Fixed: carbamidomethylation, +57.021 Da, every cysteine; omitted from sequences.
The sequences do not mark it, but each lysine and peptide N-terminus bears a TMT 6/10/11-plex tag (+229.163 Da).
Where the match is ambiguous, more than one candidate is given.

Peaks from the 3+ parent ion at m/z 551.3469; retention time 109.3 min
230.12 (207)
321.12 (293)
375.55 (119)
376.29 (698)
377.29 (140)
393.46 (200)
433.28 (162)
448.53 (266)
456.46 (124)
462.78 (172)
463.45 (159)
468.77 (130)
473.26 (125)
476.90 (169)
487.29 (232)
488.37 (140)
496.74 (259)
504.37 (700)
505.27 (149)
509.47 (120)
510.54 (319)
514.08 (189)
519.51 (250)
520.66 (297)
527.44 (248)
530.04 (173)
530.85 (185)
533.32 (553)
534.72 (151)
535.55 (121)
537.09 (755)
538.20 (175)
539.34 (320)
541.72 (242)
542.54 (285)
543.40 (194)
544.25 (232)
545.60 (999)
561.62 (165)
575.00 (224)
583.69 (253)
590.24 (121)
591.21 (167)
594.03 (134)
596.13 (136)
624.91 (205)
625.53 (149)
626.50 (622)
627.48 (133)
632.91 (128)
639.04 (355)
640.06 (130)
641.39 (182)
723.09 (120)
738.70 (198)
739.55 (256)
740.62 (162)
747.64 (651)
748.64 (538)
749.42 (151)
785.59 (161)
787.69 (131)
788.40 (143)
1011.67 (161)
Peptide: ILAVIQGSHQK
Match confidence: 99%
Modifications: only the fixed ones; Calculated mass: 1651.0187 Da; Share of listed intensity explained: 35%; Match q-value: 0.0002; Protein: Pseudouridylate synthase TRUB2, mitochondrial (TRUB2, O95900); Residues: 164-174; Organism: Homo sapiens; Precursor neutral mass: 1651.019 Da; Order not fixed by the main ion series: I1-L2
Fragment assignments: 376.29: y1; 377.29: y1 13C; 393.46: y5 2+; 456.46: b2; 462.78: b7 2+; 504.37: y2; 505.27: y2 13C; 514.08: y7 2+; 527.44: b3; 545.60: parent-H2O 3+; 575.00: b9 2+; 626.50: b4; 627.48: b4 13C; 639.04: b10 2+; 641.39: y3; 739.55: b5; 1011.67: b8

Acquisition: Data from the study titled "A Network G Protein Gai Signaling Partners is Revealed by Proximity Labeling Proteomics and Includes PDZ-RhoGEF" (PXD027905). The sample material stems from Homo sapiens. The study used BioID2 proximity labeling in intact cells to find proteins that selectively interact with the GTP-bound (active) form of Gαi1. Biotinylated proteins from cells expressing BioID2-tagged Gαi1 constructs, including a constitutively active mutant, were compared by TMT 10-plex quantitative proteomics. All conditions are multiplexed in one pooled, fractionated sample. Peptides were produced with trypsin as the protease. Setup: Orbitrap Fusion, CID. Fragments were measured at unit resolution, so match them within 0.5 m/z.